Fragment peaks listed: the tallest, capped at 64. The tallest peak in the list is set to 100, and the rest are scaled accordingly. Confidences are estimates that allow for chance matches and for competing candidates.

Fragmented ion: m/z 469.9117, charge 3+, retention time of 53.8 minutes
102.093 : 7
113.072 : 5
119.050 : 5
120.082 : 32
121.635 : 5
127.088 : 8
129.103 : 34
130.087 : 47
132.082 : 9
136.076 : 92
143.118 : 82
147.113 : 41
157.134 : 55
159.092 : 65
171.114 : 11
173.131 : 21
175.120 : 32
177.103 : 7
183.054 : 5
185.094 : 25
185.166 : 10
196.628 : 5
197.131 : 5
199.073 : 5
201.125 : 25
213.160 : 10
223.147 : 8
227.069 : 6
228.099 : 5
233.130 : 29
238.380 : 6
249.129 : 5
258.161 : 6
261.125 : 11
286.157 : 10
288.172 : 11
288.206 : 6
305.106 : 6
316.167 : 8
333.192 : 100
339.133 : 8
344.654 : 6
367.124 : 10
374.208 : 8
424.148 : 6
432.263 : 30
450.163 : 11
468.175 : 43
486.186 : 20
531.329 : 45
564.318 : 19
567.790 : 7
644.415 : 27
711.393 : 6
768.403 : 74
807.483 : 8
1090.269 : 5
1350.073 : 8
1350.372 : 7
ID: EDGTTPYIVVWK (99%)
PTMs: none
Elemental formula: C66H98N14O20
Calculated mass: 1406.7082 Da
Precursor mass error: +3.6 ppm
Protein match: Translationally-controlled tumor protein homolog (SMACR_08885, A0A8S9A393)
Organism: Sordaria macrospora
Stretches of unproven order: E1-P6
Ion assignments:
129.103  y1-18
130.087  y1-17
136.076  imm. Y
147.113  y1
159.092  imm. W
185.166  internal-IV-28
213.160  internal-IV
227.069  b2-18
233.130  internal-PY-28
258.161  internal-VW-28
261.125  internal-PY
286.157  internal-VW
316.167  y2-17
333.192  y2
374.208  internal-PYI
432.263  y3
486.186  b5-18
531.329  y4
644.415  y5
807.483  y6

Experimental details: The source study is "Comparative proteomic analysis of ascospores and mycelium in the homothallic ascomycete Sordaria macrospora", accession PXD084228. The origin of the sample is Sordaria macrospora. Sample details: genotype: wild type; medium: SWG medium. Protease used: trypsin. Spectra were acquired by HCD fragmentation; the instrument was Q Exactive HF.